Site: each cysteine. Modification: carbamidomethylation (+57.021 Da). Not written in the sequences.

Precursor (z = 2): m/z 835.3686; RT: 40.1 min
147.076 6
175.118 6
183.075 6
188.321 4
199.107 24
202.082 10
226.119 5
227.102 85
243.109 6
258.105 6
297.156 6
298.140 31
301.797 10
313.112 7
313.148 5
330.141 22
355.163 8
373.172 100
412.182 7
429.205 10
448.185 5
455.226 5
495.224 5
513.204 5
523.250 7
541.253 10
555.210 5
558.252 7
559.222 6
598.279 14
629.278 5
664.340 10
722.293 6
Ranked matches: {"SNQVEAEGADAGPAPEAG": "99%"}
Modifications: none; Theoretical neutral mass: 1668.7227 Da; Precursor mass error: -0.0 ppm; Explained intensity: 83%; Protein match: Peripherin-2 (Prph2, P15499); Location: 329-346; Neutral mass: 1668.723 Da; Order not fixed by the main ion series: S1-N2, E7-A11, P13-A14, P15-E16, A17-G18
Fragment annotation: {"y2 +AG": 147.076, "y4 +PE": 373.172, "y6 +PA": 541.253, "y7 +G": 598.279, "b2 +SN": 202.082, "b3 +Q": 330.141, "b4 +V": 429.205, "b5 +E": 558.252, "b6 +A": 629.278, "y3-H2O": 258.105, "y4-H2O": 355.163, "y6-H2O": 523.250, "b3-NH3": 313.112, "b4-NH3": 412.182, "internal PE-CO": 199.107, "internal AGP": 226.119, "internal PE": 227.102, "internal NQ": 243.109, "internal AGPA": 297.156, "internal APE": 298.140}

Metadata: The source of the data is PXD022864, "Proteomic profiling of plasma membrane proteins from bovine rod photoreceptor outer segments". Species in the dataset: Bos taurus and Mus musculus. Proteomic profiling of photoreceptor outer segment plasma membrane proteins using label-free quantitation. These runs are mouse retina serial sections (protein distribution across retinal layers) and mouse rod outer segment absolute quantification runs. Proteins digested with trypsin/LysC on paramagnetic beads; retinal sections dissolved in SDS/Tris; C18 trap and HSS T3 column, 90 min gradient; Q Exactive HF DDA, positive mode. Recorded for this sample: material: retina serial section; section number: 2. Digest: trypsin. The mass spectrometer used was Q Exactive HF, with HCD as the fragmentation method.